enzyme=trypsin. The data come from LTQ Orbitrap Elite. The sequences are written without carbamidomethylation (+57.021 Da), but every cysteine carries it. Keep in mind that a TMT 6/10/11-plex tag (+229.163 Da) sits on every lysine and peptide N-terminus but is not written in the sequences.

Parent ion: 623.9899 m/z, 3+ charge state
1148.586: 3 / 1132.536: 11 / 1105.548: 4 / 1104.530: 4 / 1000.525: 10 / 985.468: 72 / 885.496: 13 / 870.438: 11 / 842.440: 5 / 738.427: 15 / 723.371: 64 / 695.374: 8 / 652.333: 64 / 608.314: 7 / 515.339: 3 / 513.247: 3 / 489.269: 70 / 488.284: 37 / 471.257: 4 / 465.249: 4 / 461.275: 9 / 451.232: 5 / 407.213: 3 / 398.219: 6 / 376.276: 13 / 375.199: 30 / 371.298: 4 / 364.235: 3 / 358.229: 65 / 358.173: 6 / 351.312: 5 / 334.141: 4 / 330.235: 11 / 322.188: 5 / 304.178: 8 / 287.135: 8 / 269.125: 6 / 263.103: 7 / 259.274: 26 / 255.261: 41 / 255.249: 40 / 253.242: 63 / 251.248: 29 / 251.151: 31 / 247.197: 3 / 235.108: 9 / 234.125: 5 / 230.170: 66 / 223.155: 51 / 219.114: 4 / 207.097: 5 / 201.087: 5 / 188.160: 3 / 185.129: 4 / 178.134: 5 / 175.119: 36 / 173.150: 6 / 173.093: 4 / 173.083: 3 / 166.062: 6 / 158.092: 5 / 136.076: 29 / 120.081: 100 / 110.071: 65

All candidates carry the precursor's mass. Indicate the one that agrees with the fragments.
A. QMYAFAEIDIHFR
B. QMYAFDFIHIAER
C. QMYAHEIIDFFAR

Best fit: B

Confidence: confident, 99%
What each peak is: 120.08 imm. F; 985.47 b(6)+; 489.27 b(2)+; 230.17 tag ion; 358.23 b(1)+; 110.07 imm. H; 652.33 b(3)+; 723.37 b(4)+; 223.16 IH-CO internal; 488.28 y(4)+; 175.12 y(1)+; 251.15 IH internal; 375.20 y(3)+; 136.08 imm. Y; 738.43 y(6)+; 885.50 y(7)+; 1132.54 b(7)+; 870.44 b(5)+; 330.24 a(1)+; 1000.53 y(8)+; 235.11 YA internal; 461.28 a(2)+; 695.37 a(4)+; 287.14 y(2)-NH3+; 608.31 y(5)-NH3+; 263.10 FD internal; 358.17 y(3)-NH3+; 398.22 FIH internal; 322.19 HIA internal; 158.09 y(1)-NH3+; 201.09 AE internal; 842.44 a(5)+; 451.23 HIAE internal; 219.11 AF internal; 334.14 AFD internal; 185.13 IA internal; 471.26 b(2)-H2O+; 173.09 AE-CO internal; 364.24 IHI internal; 513.25 DFIH internal